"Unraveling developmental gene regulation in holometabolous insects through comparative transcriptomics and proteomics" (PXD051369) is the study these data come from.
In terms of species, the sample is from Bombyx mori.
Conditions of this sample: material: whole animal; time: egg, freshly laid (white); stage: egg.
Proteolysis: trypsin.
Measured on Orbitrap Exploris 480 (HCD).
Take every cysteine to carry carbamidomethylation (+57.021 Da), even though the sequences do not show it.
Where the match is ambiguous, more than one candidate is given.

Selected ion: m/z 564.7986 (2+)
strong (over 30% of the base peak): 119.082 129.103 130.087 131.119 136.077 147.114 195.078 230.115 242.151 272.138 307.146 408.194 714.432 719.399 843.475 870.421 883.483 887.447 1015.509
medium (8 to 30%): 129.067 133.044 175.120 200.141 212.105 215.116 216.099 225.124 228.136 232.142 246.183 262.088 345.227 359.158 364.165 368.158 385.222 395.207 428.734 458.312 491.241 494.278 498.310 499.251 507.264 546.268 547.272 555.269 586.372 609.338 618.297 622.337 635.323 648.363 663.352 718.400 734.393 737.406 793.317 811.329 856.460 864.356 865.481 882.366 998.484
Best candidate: IQH[Oxidation]VQVTCK (prob. 90%)
PTMs: oxidation on H3 | Monoisotopic mass: 1127.5757 Da | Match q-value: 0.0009 | Order not fixed by the main ion series: none
Assigned peaks: 147.114 [y1+], 129.103 [y1-H2O+], 130.087 [y1-NH3+], 408.194 [y3+], 887.447 [y7+], 307.146 [y2+], 242.151 [b2+], 1015.509 [y8+], 870.421 [y7-NH3+], 507.264 [y4+], 734.393 [y6+], 395.207 [b3+], 225.124 [b2-NH3+], 998.484 [y8-NH3+], 635.323 [y5+], 499.251 [y8-H2O++], 133.044 [imm. C(cam)], 622.337 [b5+], 618.297 [y5-NH3+], 494.278 [b4+]